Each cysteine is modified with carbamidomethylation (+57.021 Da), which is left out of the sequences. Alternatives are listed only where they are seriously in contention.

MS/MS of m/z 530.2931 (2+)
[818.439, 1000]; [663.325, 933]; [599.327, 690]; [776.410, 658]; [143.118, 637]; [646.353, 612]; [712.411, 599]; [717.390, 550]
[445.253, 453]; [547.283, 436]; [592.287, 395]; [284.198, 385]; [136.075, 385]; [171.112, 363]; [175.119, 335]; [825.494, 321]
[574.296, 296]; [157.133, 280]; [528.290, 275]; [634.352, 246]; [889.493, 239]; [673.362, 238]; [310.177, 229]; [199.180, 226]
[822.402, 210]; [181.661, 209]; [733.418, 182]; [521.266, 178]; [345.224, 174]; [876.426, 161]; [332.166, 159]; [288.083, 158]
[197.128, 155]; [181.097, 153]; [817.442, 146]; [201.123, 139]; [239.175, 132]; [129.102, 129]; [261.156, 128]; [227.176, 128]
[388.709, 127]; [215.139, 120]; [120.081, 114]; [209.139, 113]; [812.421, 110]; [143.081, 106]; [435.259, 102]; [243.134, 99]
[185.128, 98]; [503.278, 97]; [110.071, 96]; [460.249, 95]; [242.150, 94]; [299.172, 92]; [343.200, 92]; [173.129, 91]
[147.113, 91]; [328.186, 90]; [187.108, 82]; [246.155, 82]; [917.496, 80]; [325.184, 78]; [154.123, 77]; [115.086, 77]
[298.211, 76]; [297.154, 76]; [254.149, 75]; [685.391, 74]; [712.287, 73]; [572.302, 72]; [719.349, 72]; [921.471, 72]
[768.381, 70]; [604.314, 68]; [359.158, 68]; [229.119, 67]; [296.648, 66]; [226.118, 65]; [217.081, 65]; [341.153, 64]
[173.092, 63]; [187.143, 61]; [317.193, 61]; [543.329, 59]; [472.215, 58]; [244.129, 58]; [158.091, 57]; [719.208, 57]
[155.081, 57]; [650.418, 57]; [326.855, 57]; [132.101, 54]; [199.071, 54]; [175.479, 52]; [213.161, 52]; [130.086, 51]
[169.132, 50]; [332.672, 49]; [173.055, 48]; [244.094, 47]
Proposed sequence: AAVTAVSDAVR - 99%
Mods: none; Elemental formula: C44H78N14O16; Explained intensity: 22%; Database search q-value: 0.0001; Source protein: Chaperone protein ClpB (clpB, P9WPD1); Location: 577-587; Organism: Mycobacterium tuberculosis; Measured neutral mass: 1058.572 Da; Residues the ladder does not order: A9-V10
Matched peaks: 818.44 -> y8, 646.35 -> y6, 717.39 -> y7, 547.28 -> y5, 175.12 -> y1, 345.22 -> y3, 143.08 -> b2, 460.25 -> y4, 242.15 -> b3, 343.20 -> b4, 917.50 -> y9, 325.18 -> b4-H2O, 115.09 -> a2, 768.38 -> b9-H2O, 158.09 -> y1-NH3
Looks chimeric with: AVILAM[+15.9949]GAAAR, charge 2, m/z 530.30; its peaks: 171.11 -> b2, 246.16 -> y2, 284.20 -> b3, 317.19 -> y3, 445.25 -> y5, 592.29 -> y6, 663.33 -> y7, 776.41 -> y8, 889.49 -> y9

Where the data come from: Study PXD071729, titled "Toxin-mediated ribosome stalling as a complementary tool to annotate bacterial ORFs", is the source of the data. The sample originates from Mycobacterium tuberculosis H37Rv. Protease: trypsin. For these measurements the instrument was Orbitrap Eclipse.